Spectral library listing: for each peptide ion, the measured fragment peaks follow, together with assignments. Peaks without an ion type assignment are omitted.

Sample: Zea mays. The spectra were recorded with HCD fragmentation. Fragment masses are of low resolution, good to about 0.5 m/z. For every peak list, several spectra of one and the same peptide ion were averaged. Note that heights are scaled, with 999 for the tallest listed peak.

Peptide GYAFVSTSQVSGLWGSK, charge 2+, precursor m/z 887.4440
147.2,342 (y1)
193.2,402 (a2)
221.1,591 (b2)
291.2,474 (y3)
292.1,999 (b3)
439.3,353 (b4)
477.3,579 (y4)
478.3,249 (y4 isotope)
538.4,209 (b5)
647.5,425 (y6)
734.5,483 (y7)
833.6,324 (y8)
834.6,220 (y8 isotope)
961.7,298 (y9)
962.7,197 (y9 isotope)
1048.6,428 (y10)
1049.6,267 (y10 isotope)
1149.7,328 (y11)
1150.8,273 (y11 isotope)
1236.7,980 (y12)
1237.7,681 (y12 isotope)
1335.9,245 (y13)
1337.0,203 (y13 isotope)
Estimated probability: 99%